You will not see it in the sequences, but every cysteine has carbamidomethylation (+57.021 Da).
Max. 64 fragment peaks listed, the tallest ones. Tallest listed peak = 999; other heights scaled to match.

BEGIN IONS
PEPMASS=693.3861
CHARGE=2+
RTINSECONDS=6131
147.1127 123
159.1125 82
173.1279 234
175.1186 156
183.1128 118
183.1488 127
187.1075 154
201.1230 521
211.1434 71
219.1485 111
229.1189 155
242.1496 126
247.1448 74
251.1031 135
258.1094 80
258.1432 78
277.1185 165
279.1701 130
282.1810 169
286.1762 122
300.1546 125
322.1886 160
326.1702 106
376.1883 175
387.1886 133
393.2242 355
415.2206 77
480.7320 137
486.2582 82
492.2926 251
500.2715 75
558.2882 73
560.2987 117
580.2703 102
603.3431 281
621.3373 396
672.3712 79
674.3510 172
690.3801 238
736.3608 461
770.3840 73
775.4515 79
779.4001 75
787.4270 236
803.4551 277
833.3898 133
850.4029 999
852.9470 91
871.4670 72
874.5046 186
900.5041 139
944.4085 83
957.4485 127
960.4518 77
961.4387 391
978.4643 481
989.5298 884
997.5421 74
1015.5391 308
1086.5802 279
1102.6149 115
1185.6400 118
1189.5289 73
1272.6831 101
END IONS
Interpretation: ISVADIINGVQEK
Chance of being right: 0.99
Elemental formula: C60H104N16O21; Calculated mass: 1384.7562 Da; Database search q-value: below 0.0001; Species: Cricetulus griseus; Residues the ladder does not order: G9-E12
Matched peaks: 147.11 y1 | 560.30 y5 | 674.35 y6 | 787.43 y7 | 900.50 y8 | 1015.54 y9 | 1086.58 y10 | 1185.64 y11 | 1272.68 y12 | 201.12 b2 | 486.26 b5 | 258.14 y2-H2O | 387.19 y3-NH3 | 997.54 y9-H2O | 183.11 b2-H2O | 282.18 b3-H2O | 173.13 a2 | 300.15 internal-ADI

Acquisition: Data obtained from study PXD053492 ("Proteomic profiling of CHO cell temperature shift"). The sample was prepared from Cricetulus griseus. The sample: strain: CHO-K1 (monoclonal antibody producing); material: cells; medium: SFM-II; treatment: 37 °C (no shift). For digestion, trypsin was used. Instrument: Orbitrap Eclipse, HCD.